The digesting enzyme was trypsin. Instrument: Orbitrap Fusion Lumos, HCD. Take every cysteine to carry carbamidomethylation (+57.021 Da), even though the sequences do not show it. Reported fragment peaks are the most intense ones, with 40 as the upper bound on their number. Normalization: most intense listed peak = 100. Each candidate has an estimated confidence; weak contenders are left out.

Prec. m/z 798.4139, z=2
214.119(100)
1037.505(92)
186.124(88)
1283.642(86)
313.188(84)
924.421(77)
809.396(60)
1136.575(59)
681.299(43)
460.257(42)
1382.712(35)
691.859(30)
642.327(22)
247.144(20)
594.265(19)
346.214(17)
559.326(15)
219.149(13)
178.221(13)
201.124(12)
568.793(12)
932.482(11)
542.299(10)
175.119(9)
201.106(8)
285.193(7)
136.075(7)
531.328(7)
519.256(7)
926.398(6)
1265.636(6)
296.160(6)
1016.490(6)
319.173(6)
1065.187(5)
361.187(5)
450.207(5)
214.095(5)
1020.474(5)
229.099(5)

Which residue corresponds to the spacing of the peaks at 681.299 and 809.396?
Taking the difference yields 128.097, in agreement with lysine (K), residue mass 128.095.

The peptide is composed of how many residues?
Peptide length = 15 residues.

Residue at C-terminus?
Arginine, written R.

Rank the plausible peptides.
NVVFVIDKSGSMSGR
Confidence: 0.99
Alternative assignments: none close

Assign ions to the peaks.
y1 175.119
a2 186.124
b2 214.119
internal VF-CO 219.149
internal VF 247.144
a3 285.193
b3-NH3 296.160
b3 313.188
y3 319.173
internal VVF 346.214
b4 460.257
y10++ 519.256
a5 531.328
b5-NH3 542.299
b5 559.326
y11++ 568.793
y6 594.265
y12++ 642.327
y7 681.299
y13++ 691.859
y8 809.396
y9 924.421
y10-NH3 1020.474
y10 1037.505
y11 1136.575
y12-H2O 1265.636
y12 1283.642
y13 1382.712

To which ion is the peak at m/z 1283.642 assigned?
Identity of m/z 1283.642: y12 - the last 12 residues (FVIDKSGSMSGR), charge 1+.